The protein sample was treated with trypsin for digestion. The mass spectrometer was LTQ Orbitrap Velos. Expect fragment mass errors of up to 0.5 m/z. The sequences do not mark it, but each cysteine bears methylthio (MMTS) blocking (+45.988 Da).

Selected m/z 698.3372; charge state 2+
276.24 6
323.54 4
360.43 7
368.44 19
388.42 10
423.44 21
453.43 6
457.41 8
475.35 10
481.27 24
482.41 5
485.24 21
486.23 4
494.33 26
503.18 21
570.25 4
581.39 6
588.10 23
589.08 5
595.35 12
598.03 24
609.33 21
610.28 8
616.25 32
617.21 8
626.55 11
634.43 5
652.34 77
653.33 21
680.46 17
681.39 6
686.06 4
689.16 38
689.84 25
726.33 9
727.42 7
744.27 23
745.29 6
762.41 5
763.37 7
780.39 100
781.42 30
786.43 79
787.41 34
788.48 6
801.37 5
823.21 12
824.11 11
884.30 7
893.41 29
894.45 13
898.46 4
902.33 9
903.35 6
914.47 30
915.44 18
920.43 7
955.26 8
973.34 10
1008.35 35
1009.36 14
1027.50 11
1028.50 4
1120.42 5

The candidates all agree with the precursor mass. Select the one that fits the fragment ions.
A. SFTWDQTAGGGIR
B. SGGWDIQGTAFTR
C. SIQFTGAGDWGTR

Option: B; peptide: SGGWDIQGTAFTR. Tally of matched b and y ions: 1 for A, 18 for B and 6 for C.

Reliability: 0.99
Matched peaks:
276.24	y2
494.33	y4
595.35	y5
652.34	y6
780.39	y7
893.41	y8
1008.35	y9
598.03	y10²⁺
626.55	y11²⁺
503.18	b5
616.25	b6
744.27	b7
801.37	b8
902.33	b9
973.34	b10
1120.42	b11
634.43	y6-H2O
762.41	y7-H2O
763.37	y7-NH3
485.24	b5-H2O
726.33	b7-H2O
884.30	b9-H2O
689.16	precursor-H2O²⁺
486.23	b5-H2O isotope
617.21	b6 isotope
653.33	y6 isotope
745.29	b7 isotope
781.42	y7 isotope
894.45	y8 isotope
903.35	b9 isotope
1009.36	y9 isotope